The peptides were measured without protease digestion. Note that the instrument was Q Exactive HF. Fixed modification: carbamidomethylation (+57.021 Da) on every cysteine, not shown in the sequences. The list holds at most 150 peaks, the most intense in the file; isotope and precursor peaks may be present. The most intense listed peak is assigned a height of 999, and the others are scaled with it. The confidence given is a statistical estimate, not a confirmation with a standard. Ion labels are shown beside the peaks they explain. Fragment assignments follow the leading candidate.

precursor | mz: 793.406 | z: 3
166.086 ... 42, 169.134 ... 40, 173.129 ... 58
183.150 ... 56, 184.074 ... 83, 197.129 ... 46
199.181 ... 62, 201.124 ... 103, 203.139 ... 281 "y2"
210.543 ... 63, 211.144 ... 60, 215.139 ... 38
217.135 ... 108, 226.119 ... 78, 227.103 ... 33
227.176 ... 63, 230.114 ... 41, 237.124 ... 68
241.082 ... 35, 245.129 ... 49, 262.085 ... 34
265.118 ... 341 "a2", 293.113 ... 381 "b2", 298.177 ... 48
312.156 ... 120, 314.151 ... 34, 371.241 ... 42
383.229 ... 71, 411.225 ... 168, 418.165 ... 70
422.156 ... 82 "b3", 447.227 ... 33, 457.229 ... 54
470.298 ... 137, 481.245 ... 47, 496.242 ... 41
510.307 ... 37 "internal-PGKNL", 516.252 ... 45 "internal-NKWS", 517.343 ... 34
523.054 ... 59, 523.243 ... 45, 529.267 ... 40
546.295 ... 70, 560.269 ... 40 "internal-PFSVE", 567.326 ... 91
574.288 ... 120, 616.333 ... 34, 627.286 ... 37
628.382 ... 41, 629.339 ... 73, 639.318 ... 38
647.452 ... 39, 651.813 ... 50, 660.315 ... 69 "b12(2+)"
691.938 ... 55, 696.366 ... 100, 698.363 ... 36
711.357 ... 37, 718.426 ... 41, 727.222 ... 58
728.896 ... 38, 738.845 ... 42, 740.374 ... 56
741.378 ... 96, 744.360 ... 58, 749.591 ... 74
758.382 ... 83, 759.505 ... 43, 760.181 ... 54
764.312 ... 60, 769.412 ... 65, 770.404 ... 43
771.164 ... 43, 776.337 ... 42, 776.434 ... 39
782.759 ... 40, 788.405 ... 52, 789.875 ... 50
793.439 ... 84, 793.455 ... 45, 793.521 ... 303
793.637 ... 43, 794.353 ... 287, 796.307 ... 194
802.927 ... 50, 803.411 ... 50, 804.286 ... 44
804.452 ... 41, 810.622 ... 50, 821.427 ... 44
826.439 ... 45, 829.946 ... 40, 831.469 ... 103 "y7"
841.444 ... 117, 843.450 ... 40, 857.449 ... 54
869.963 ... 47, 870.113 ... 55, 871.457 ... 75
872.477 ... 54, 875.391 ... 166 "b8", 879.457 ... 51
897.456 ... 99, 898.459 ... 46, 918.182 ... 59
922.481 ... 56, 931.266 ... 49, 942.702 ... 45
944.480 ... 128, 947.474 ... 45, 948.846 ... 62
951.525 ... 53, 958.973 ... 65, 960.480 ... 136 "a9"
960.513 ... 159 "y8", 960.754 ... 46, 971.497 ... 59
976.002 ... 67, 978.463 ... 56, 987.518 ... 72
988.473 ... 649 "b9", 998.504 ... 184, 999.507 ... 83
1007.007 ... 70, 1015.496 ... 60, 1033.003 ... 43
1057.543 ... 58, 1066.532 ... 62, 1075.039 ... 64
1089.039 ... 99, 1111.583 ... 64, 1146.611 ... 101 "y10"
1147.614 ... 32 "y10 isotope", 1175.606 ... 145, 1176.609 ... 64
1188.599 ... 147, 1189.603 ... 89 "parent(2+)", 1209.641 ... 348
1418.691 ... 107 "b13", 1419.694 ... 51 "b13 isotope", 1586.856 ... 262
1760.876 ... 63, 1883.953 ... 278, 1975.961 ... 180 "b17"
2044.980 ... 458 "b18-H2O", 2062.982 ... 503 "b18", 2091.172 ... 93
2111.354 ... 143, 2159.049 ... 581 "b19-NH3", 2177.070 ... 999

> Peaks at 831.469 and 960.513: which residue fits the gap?
The two peaks differ by 129.044; this matches glutamate (E), residue mass 129.043.

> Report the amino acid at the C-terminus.
Alanine, i.e. A.

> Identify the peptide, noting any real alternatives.
YEEGPGKNLPFSVENKWSLLA - very high, 99%

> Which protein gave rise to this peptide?
Cytochrome c oxidase subunit 7C, mitochondrial (COX7C, P15954), residues 19 to 39.

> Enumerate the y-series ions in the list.
y2, y7, y8 and y10.